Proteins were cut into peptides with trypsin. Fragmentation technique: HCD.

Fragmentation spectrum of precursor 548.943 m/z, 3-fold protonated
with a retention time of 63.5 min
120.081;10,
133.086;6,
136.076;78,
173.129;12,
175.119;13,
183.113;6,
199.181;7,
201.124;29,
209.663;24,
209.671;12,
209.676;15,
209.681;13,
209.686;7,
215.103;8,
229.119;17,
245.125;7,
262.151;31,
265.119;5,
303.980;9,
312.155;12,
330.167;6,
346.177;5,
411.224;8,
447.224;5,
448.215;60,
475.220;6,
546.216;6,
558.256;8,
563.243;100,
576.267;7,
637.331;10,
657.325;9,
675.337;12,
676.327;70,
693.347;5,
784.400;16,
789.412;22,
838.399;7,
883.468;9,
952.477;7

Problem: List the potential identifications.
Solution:
1. VETVYTYLLDGESR (99%)

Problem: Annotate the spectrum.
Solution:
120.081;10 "?",
133.086;6 "?",
136.076;78 "Y immonium",
173.129;12 "?",
175.119;13 "y1",
183.113;6 "?",
199.181;7 "?",
201.124;29 "a2",
209.663;24 "?",
209.671;12 "?",
209.676;15 "?",
209.681;13 "?",
209.686;7 "?",
215.103;8 "?",
229.119;17 "b2",
245.125;7 "y2-NH3",
262.151;31 "y2",
265.119;5 "internal YT",
303.980;9 "?",
312.155;12 "b3-H2O",
330.167;6 "b3",
346.177;5 "?",
411.224;8 "b4-H2O",
447.224;5 "?",
448.215;60 "y4",
475.220;6 "?",
546.216;6 "y5-NH3",
558.256;8 "?",
563.243;100 "y5",
576.267;7 "?",
637.331;10 "?",
657.325;9 "?",
675.337;12 "b6-H2O",
676.327;70 "y6",
693.347;5 "b6",
784.400;16 "?",
789.412;22 "y7",
838.399;7 "b7-H2O",
883.468;9 "?",
952.477;7 "y8"